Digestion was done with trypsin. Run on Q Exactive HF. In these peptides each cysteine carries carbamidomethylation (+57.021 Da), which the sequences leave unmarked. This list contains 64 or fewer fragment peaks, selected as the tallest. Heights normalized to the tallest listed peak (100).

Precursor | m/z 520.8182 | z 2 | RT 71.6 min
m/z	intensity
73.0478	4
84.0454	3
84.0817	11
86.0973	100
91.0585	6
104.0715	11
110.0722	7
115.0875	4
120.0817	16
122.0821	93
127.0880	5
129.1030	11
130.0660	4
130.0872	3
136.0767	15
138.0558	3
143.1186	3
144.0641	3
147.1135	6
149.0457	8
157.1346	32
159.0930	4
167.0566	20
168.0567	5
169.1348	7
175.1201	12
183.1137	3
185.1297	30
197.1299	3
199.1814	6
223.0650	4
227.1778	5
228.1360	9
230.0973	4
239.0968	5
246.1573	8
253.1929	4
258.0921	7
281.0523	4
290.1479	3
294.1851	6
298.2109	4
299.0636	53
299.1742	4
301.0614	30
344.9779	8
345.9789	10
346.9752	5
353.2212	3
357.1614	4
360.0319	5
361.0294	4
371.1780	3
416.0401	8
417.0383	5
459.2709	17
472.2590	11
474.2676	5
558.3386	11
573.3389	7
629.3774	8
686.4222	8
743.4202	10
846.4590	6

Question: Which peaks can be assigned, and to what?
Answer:
| m/z | ion |
|---|---|
| 86.0973 | imm(L/I) |
| 157.1346 | a(2) |
| 185.1297 | b(2) |
| 459.2709 | y(4) |
| 175.1201 | y(1) |
| 558.3386 | y(5) |
| 743.4202 | y(7) |
| 228.1360 | int(AVG) |
| 629.3774 | y(6) |
| 298.2109 | b(3) |
| 299.1742 | int(INA) |
| 84.0454 | imm(Q-NH3) |

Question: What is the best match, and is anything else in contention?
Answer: ALINAVGQVR
Chance of being right: 99%